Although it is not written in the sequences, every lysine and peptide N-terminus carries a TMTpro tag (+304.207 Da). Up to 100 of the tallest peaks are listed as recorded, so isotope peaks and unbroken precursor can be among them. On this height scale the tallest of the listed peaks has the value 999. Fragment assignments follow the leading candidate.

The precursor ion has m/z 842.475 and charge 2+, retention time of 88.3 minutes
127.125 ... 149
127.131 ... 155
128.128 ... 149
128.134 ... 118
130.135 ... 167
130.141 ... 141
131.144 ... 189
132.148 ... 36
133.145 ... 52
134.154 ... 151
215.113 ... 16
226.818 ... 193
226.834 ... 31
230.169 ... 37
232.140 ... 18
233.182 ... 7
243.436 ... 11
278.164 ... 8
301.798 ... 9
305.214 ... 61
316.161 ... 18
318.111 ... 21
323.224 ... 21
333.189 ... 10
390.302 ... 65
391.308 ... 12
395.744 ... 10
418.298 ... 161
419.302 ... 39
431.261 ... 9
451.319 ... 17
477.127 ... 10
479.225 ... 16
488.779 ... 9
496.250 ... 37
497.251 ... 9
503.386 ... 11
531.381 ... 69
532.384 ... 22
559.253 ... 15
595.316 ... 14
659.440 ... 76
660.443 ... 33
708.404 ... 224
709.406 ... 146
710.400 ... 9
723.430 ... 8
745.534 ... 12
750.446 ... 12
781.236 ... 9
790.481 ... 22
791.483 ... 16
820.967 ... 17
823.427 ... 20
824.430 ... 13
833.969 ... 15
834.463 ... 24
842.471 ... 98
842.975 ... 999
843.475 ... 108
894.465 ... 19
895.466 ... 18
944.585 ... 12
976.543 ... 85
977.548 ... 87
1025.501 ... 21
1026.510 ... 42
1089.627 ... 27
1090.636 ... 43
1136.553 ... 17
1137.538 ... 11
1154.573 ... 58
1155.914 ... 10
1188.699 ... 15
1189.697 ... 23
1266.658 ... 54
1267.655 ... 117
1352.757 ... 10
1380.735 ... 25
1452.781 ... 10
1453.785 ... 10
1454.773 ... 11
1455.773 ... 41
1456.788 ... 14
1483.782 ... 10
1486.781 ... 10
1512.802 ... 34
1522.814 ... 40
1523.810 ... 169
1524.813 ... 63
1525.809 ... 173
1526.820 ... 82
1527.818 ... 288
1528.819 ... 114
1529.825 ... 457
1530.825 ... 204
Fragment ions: y2 +GR at 232.140; y3 +T at 333.189; y4 +Y at 496.250; y5 +V at 595.316; y6 +L at 708.404; y7 +D at 823.427; y8 +A at 894.465; y9 +M at 1025.501; y11 +LQ at 1266.658; b1 +L at 418.298; b2 +L at 531.381; b3 +Q at 659.440; b4 +M at 790.481; b6 +AD at 976.543; b7 +L at 1089.627; b8 +V at 1188.699; y2-NH3 at 215.113; y3-NH3 at 316.161; y4-NH3 at 479.225; a1 at 390.302; a2 at 503.386; p^2 at 842.471; internal MAD at 318.111; intact tag at 305.214; reporter at 127.125; reporter at 127.131; reporter at 128.128; reporter at 128.134; reporter at 130.135; reporter at 130.141; reporter at 131.144; reporter at 132.148; reporter at 133.145; reporter at 134.154; a1 isotope at 391.308; b1 isotope at 419.302; y4 isotope at 497.251; b2 isotope at 532.384; b3 isotope at 660.443; y6 isotope at 709.406; b4 isotope at 791.483; y7 isotope at 824.430; y8 isotope at 895.466; b6 isotope at 977.548
Hits:
  LLQMADLVYTGR (99%)
Chemical formula: C69[13C]7H127N17[15N]2O21S; Theoretical neutral mass: 1682.9350 Da; Intensity explained: 44%; Backbone bonds with an ion: 10 of 11; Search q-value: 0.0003

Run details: Proteolytic enzyme: trypsin. Acquisition was done on Orbitrap Fusion Lumos.